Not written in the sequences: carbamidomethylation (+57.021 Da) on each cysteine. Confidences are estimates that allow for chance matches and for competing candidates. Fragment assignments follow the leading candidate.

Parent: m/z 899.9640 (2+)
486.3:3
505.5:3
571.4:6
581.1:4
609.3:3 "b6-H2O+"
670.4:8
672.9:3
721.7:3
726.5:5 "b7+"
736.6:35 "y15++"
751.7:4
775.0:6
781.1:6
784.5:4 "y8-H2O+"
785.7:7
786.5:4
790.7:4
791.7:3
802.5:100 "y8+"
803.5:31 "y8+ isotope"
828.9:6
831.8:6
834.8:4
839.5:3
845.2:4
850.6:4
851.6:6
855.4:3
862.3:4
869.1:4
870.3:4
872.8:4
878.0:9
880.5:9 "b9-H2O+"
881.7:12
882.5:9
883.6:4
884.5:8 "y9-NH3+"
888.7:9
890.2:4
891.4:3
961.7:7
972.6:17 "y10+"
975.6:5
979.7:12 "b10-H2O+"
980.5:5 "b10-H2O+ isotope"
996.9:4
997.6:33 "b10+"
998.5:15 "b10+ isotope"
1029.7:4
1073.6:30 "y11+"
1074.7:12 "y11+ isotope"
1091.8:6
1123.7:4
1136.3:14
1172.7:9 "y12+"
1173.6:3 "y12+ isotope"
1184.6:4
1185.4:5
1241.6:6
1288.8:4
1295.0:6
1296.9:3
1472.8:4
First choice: LDVPSDVTAVPTVSADGR
P(correct): 0.90
Lower-ranked matches: nothing close
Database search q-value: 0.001
Protein: PQQ enzyme repeat domain containing protein (ACA1_088220, L8GUL7)
Taxon: Acanthamoeba castellanii

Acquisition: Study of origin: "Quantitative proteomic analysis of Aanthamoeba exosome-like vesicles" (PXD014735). Species of origin: Acanthamoeba castellanii. EVs isolated from cell-free PYG culture medium by centrifugation and exosome isolation reagent; 10 µg protein reduced, alkylated, trypsin digested in solution, desalted; nanoLC-LTQ-Orbitrap, CID, label-free. Experimental condition: strain: ATCC 30010; material: extracellular vesicles from culture supernatant; medium: PYG medium (proteose peptone yeast extract glucose); extract: exosome-like vesicle protein, trypsin digest, desalted. Digestion protease: trypsin. The measurements used LTQ Orbitrap as the mass spectrometer and CID for fragmentation. The fragment scans are low resolution (about ±0.5 m/z).